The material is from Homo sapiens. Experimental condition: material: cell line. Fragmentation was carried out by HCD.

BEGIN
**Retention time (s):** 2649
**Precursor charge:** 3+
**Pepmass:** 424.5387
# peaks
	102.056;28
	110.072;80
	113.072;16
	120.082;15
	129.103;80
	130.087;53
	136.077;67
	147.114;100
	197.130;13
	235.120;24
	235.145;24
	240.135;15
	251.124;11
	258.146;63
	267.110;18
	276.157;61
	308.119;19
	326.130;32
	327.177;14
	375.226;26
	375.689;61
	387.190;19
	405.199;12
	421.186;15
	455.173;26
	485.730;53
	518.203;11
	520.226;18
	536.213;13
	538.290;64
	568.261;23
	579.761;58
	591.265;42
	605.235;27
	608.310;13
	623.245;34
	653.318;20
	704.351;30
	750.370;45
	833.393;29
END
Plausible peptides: {"LGMHEIADEEK": "99%"}
Elemental formula: C53H86N14O20S
Mass error: +6.2 ppm
Explained intensity: 60%
Bonds covered: 9 of 10
Taxon: Homo sapiens
Measured neutral mass: 1270.594 Da
Stretches of unproven order: G2-M3
Identified fragments: y1 +K = 147.11, y2 +E = 276.16, y3 +E = 405.20, y4 +D = 520.23, y5 +A = 591.27, y6 +I = 704.35, y7 +E = 833.39, y8 2+ +H = 485.73, y10 2+ +GM = 579.76, b5 = 568.26, y1-H2O = 129.10, y1-NH3 = 130.09, y2-H2O = 258.15, y3-H2O = 387.19, int(HE) = 267.11, int(GMH) = 326.13, int(GMHE) = 455.17, imm. E = 102.06, imm. H = 110.07